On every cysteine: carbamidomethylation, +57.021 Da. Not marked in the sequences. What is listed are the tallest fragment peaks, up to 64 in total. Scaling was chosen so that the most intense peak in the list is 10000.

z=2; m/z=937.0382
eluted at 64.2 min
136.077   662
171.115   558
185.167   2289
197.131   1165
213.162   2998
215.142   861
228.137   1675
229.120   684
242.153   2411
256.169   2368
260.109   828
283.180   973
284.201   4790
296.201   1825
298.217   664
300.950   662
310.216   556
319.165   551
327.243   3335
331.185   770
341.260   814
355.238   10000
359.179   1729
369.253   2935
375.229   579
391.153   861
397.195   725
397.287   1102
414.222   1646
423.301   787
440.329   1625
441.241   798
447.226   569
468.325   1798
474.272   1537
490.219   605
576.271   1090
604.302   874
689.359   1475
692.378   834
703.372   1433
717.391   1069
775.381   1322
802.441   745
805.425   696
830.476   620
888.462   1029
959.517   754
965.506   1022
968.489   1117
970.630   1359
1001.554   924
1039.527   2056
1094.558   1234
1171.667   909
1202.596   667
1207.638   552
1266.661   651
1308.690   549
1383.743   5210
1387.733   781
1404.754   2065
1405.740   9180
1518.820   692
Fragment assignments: 136.077 = imm(Y), 171.115 = internal-VA, 185.167 = a2, 197.131 = internal-TL-H2O, 213.162 = b2, 215.142 = internal-TL, 242.153 = internal-VAA, 256.169 = internal-AAL, 284.201 = b3, 319.165 = y3, 327.243 = a4, 355.238 = b4, 440.329 = a5, 441.241 = internal-PTLE, 447.226 = y4, 468.325 = b5, 576.271 = y5, 604.302 = internal-PTLEY, 689.359 = y6, 703.372 = y12^2+, 717.391 = internal-PTLEYI, 802.441 = y7, 965.506 = y8, 1094.558 = y9, 1207.638 = y10, 1308.690 = y11, 1387.733 = y12-H2O, 1405.740 = y12, 1518.820 = y13
What it could be:
1. IVAALPTLEYILEQN[Deamidated]GK (low, 45%)
2. IVAALPTIEYILEQN[Deamidated]GK (low, 45%)
Precursor neutral mass: 1872.062 Da

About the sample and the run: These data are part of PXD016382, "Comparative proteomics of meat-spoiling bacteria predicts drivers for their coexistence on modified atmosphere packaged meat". Sample conditions: material: bacterial cells; medium: meat simulation medium; time: exponential growth phase. Digestion: trypsin. The instrument was Q Exactive HF-X, and the fragmentation method was HCD.